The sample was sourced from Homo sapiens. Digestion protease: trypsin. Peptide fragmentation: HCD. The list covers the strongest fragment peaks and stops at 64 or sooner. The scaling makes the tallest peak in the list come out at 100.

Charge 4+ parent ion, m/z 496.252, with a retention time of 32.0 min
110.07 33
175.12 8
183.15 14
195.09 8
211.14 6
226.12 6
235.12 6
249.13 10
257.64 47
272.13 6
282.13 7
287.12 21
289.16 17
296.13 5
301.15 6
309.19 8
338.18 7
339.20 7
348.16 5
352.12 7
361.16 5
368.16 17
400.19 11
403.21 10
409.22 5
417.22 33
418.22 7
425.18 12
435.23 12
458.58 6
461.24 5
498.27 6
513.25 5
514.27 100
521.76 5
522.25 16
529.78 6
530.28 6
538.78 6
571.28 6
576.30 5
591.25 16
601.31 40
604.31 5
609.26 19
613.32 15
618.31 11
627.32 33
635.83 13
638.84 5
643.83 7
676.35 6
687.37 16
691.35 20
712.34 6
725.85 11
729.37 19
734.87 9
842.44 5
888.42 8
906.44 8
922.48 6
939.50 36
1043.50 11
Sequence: TQ(+0.98)HGPSPTVHPIQSPQNR (0.99)
Modified residues: deamidation on Q2 | Formula: C84H132N28O28 | Theoretical neutral mass: 1980.9766 Da | Explained intensity: 83% | Backbone bonds with an ion: 13 of 17 | Protein: Cytosolic arginine sensor for mTORC1 subunit 1 (CASTOR1, Q8WTX7) | Neutral mass: 1980.979 Da | Residues whose order the peaks leave open: T1-H3, P5-S6, T8-V9
Assignments:
H immonium	110.07
y1	175.12
int. PI-CO	183.15
int. HG	195.09
int. PI	211.14
int. PQ	226.12
int. HP	235.12
y4-NH3++	249.13
y4++	257.64
y2-NH3	272.13
y2	289.16
b6-H2O++	296.13
y5++	301.15
int. TVH	338.18
int. PIQ	339.20
b3	368.16
y3-NH3	400.19
y3	417.22
b4	425.18
int. PTVH	435.23
y12+++	458.58
b13+++	461.24
b10-H2O++	513.25
y4	514.27
b10++	522.25
y9-H2O++	529.78
y9-NH3++	530.28
y9++	538.78
b6-H2O	591.25
y5	601.31
b6	609.26
b12-H2O++	618.31
b12++	627.32
y11++	638.84
y12++	687.37
b13++	691.35
y6-NH3	712.34
b14-H2O++	725.85
y6	729.37
b14++	734.87
y7	842.44
b9-H2O	888.42
b9	906.44
y8-NH3	922.48
y8	939.50
b10	1043.50